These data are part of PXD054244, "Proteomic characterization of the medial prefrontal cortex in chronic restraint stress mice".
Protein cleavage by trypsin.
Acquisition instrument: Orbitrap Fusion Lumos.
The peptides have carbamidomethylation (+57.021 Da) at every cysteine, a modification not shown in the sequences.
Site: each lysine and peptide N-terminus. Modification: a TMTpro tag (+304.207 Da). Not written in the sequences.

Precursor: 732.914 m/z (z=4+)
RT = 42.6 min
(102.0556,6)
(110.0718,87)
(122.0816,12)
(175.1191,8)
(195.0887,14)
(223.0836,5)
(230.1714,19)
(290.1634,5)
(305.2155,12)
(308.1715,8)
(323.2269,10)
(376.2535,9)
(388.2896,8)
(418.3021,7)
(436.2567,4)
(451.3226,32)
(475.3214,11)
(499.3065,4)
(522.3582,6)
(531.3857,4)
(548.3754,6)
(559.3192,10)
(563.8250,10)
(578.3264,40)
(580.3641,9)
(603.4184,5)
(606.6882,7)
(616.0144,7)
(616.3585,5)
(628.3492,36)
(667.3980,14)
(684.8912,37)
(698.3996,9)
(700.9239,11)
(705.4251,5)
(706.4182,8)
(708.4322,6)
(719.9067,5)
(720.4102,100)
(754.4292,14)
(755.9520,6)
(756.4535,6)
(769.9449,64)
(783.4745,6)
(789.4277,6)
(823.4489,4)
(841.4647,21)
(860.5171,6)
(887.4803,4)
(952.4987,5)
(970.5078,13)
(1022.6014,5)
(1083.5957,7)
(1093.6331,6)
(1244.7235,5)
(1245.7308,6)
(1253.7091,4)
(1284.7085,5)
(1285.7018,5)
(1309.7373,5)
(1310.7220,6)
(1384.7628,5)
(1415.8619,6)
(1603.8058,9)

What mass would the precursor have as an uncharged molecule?
Applying (m/z − 1.00728) × 4 yields 2927.627 Da.

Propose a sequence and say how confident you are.
MEKEELAVHGLLESSSEK
Probability correct: 99%

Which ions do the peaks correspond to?
102.0556 = immonium E, 110.0718 = immonium H, 195.0887 = internal HG, 305.2155 = intact tag, 308.1715 = internal AVH, 436.2567 = b1, 451.3226 = y1, 499.3065 = b3^2+, 559.3192 = b9^3+, 563.8250 = b4^2+, 578.3264 = b10^3+, 580.3641 = y2, 628.3492 = b5^2+, 667.3980 = y3, 684.8912 = b6^2+, 720.4102 = b7^2+, 754.4292 = y4, 769.9449 = b8^2+, 823.4489 = y5-H2O, 841.4647 = y5, 952.4987 = y6-H2O, 970.5078 = y6, 1083.5957 = y7

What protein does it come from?
Transforming acidic coiled-coil-containing protein 1 (Tacc1, Q6Y685), residues 532 to 549.

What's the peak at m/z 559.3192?
The annotation at m/z 559.3192 is b9^3+, which stands for the first 9 residues (MEKEELAVH), charge 3+.

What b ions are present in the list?
b1, b3, b4, b5, b6, b7, b8, b9 and b10.